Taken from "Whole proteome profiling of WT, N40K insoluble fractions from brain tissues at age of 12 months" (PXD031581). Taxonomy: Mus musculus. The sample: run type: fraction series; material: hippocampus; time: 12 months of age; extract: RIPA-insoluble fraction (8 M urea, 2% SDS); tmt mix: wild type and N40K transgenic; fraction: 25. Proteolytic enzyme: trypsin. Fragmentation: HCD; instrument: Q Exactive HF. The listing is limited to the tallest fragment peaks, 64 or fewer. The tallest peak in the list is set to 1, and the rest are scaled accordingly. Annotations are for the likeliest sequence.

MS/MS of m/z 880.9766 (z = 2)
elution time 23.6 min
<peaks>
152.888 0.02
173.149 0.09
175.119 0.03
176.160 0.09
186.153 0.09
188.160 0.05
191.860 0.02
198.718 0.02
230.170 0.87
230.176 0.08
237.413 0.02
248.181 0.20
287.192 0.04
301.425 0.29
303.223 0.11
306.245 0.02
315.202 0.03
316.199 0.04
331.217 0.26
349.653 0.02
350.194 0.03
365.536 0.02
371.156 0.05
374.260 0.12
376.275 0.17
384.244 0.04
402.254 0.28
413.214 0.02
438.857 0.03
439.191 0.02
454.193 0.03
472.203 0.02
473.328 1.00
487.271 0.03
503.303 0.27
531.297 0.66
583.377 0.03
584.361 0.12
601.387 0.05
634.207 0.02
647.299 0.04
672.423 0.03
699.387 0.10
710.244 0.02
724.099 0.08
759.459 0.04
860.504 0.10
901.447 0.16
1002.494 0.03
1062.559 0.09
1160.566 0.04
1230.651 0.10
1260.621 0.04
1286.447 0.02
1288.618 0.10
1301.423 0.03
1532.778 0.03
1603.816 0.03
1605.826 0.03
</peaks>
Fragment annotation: 376.275 = y1 +K[TMT6plex] | 473.328 = y2 +P | 601.387 = y3 +Q | 672.423 = y4 +A | 759.459 = y5 +S | 860.504 = y6 +T | 1062.559 = y8 +SD | 1230.651 = y10 +PA | 331.217 = b1 +[TMT6plex]-T | 402.254 = b2 +A | 531.297 = b3 +E | 699.387 = b5 +PA | 901.447 = b7 +SD | 1002.494 = b8 +T | 1160.566 = b10 +SA | 1288.618 = b11 +Q | 583.377 = y3-H2O | 584.361 = y3-NH3 | 384.244 = b2-H2O | 303.223 = a1 | 374.260 = a2 | 503.303 = a3 | 1260.621 = a11 | 371.156 = internal PASD | 472.203 = internal PASDT | 230.170 = tag ion
ID: [TMT6plex]-TAEPASDTSAQPK[TMT6plex] [0.99]
Mass error: +1.6 ppm
Cleavages seen: 10 of 12
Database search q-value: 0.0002
Protein match: Zinc finger CCCH domain-containing protein 4 (Zc3h4, Q6ZPZ3)
Organism: Mus musculus
Precursor neutral mass: 1759.939 Da